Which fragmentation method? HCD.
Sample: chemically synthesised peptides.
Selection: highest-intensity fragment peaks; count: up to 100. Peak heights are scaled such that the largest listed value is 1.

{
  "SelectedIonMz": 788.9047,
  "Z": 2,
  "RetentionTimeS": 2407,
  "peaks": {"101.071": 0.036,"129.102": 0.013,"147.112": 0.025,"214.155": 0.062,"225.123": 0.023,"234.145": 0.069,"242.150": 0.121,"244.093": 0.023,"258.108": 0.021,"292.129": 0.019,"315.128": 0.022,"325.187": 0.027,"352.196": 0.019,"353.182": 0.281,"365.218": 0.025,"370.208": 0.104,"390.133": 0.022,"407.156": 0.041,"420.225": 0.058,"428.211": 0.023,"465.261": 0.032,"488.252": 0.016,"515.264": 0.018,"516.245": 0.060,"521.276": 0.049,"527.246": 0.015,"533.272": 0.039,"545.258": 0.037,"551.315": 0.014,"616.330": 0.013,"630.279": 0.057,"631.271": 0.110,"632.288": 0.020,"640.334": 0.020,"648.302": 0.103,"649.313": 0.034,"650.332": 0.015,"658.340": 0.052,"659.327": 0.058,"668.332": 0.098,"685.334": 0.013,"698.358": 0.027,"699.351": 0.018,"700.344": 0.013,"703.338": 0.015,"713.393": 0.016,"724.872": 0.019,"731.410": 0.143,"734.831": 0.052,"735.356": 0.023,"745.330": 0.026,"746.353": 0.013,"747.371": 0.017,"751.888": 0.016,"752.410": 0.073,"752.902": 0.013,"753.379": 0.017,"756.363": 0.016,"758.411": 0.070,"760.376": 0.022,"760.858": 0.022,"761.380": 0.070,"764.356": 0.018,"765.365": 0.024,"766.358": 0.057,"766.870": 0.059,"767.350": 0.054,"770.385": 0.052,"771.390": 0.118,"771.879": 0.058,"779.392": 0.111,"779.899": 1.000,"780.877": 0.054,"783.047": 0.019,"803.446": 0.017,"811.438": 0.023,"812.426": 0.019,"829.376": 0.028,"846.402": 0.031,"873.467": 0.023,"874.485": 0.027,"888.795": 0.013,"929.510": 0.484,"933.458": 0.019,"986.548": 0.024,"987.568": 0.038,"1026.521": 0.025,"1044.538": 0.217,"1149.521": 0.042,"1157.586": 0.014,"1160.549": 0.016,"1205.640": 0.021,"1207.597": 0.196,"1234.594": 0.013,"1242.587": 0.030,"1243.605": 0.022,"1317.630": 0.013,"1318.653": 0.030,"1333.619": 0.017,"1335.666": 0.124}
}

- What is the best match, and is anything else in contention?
  QLQYDPTPLTWSK (confidence 99%)

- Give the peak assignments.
  y1+	147.112
y2+	234.145
y3+	420.225
y4+	521.276
y6+	731.410
y8+	929.510
y8++	465.261
y9+	1044.538
y10+	1207.597
y11+	1335.666
y11++	668.332
y12++	724.872
b2+	242.150
b3+	370.208
b4+	533.272
b5+	648.302
b7+	846.402
b10+	1157.586
y1-H2O+	129.102
y6-H2O+	713.393
y9-H2O+	1026.521
y11-H2O++	659.327
b2-NH3+	225.123
b3-H2O+	352.196
b3-NH3+	353.182
b4-H2O+	515.264
b4-NH3+	516.245
b5-NH3+	631.271
b7-NH3+	829.376
a1+	101.071
a2+	214.155
precursor-H2O++	779.899
int(QY)	292.129
int(QYD)	407.156
int(LTWS)	488.252

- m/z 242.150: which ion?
  At m/z 242.150 the ion is b2+, which denotes the first 2 residues (QL), charge 1+.

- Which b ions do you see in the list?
  b2, b3, b4, b5, b7 and b10.

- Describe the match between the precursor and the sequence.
  The error is +1.0 ppm relative to the theoretical m/z of 788.9039.